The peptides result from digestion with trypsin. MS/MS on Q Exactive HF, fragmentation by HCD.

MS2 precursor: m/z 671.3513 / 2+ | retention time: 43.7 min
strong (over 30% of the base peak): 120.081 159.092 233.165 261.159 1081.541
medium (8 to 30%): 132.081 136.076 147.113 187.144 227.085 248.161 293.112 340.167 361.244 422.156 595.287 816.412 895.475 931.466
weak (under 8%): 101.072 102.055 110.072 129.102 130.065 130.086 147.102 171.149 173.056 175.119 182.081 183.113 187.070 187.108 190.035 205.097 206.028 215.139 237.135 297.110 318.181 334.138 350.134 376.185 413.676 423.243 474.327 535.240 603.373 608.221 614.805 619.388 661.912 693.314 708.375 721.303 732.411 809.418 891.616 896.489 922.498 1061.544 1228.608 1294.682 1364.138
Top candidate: LFGEYEEIITK
Est. probability: 99%
Not ruled out: nothing close
Mods: none
Theoretical neutral mass: 1340.6864 Da
Matched intensity: 67%
Bonds covered: 10 of 10
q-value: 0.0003
Precursor neutral mass: 1340.688 Da
Order taken from the database: none
Ions assigned:
233.165 → a2+
120.081 → imm F
261.159 → b2+
1081.541 → y9+
895.475 → y7+
361.244 → y3+
136.076 → imm Y
248.161 → y2+
147.113 → y1+
422.156 → internal-EYE
187.144 → internal-IT-CO
293.112 → internal-EY
603.373 → y5+
205.097 → internal-FG
474.327 → y4+
102.055 → imm E
350.134 → internal-GEY
732.411 → y6+
535.240 → internal-YEEI
1228.608 → y10+
129.102 → y1-H2O+
318.181 → b3+
187.070 → internal-GE
130.086 → y1-NH3+
215.139 → internal-IT
334.138 → internal-FGE
614.805 → y10++